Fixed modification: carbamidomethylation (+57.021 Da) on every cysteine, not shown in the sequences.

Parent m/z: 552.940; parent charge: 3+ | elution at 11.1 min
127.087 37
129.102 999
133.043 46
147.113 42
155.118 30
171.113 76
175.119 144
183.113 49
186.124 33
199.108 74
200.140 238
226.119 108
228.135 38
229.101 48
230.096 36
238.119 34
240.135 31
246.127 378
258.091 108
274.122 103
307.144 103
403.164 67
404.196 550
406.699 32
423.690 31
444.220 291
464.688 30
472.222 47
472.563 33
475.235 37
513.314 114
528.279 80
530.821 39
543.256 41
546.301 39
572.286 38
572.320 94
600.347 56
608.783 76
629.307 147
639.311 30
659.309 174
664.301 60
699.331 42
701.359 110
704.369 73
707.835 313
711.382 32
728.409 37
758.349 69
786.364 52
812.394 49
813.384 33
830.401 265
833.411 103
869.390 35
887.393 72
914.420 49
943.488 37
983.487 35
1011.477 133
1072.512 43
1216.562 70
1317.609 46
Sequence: [+43.0058]-AKPTGSGKEEGPAPCK, 99%
Matched intensity: 49% | Species: Homo sapiens | Precursor neutral mass: 1655.798 Da | Residues the ladder does not order: A1-K2, G5-S6, G7-K8
Labelled peaks:
- 147.113: y(1)
- 307.144: y(2)
- 404.196: y(3)
- 475.235: y(4)
- 238.119: y(4)^2
- 572.286: y(5)
- 629.307: y(6)
- 758.349: y(7)
- 887.393: y(8)
- 1072.512: y(10)
- 1216.562: y(12)
- 608.783: y(12)^2
- 1317.609: y(13)
- 659.309: y(13)^2
- 707.835: y(14)^2
- 129.102: y(1)-H2O
- 869.390: y(8)-H2O
- 226.119: b(2)-NH3
- 1011.477: b(10)-NH3
- 528.279: internal PTGSGK
- 133.043: imm C(cam)

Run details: Source species: Homo sapiens. Experimental condition: clinical group: histologically normal; time: adult; material: CD4+ T cells; extract: basic reversed-phase peptide fractionation; method: basic reversed-phase fractionation, LTQ Orbitrap Elite; fraction: 02. The protease used was trypsin. Fragmentation: HCD.